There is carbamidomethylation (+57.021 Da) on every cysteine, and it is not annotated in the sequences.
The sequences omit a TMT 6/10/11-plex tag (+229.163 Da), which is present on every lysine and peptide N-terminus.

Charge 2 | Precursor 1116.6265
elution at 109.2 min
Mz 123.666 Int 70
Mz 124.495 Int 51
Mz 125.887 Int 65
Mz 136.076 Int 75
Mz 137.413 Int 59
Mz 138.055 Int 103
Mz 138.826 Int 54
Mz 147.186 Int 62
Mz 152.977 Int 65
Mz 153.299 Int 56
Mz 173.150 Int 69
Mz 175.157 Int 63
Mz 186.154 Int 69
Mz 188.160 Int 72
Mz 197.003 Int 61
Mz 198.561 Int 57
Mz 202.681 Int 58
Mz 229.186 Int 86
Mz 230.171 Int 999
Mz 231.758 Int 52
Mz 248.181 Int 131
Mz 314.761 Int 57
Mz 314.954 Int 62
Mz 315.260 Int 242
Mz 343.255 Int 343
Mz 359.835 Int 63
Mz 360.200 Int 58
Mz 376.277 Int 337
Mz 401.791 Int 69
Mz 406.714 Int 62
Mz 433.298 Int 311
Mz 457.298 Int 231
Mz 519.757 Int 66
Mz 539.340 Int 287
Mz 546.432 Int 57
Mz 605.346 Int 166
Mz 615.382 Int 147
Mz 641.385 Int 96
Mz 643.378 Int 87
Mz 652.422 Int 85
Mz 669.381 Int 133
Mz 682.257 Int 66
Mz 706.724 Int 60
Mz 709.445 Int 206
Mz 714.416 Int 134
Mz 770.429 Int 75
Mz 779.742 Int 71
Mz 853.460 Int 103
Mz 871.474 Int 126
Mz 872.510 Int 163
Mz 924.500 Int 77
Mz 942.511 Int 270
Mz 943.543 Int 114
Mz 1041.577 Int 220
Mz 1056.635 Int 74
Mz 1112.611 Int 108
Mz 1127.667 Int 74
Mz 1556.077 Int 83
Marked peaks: Imm-Y 136.076; tag ion 230.171; a1 315.260; b1 343.255; y1 376.277; y2 539.340; y3 652.422; b4-CH4SO 669.381; y4 709.445; b5-CH4SO 770.429; b6-CH4SO 871.474; y5 872.510; b7-CH4SO 942.511; y6 943.543; b8-CH4SO 1041.577; y7 1056.635; b9-CH4SO 1112.611; y8 1127.667
Best hit: LM[+15.9949]NETTAVALAYGIYK
Assignment confidence: 98%
Alternatives: none found
PTMs: oxidation on M2
Calculated mass: 2231.2277 Da
Precursor mass error: +4.8 ppm
Intensity explained: 53%
Backbone bonds with an ion: 9 of 15
Order not fixed by the main ion series: M2-V8

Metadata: Taxonomy: Mus musculus. Recorded for this sample: material: spinal cord, Triton X-100 insoluble fraction; extract: 0.5% Triton X-100 insoluble fraction. Protein cleavage by trypsin. The instrument in this experiment was Orbitrap Fusion Lumos.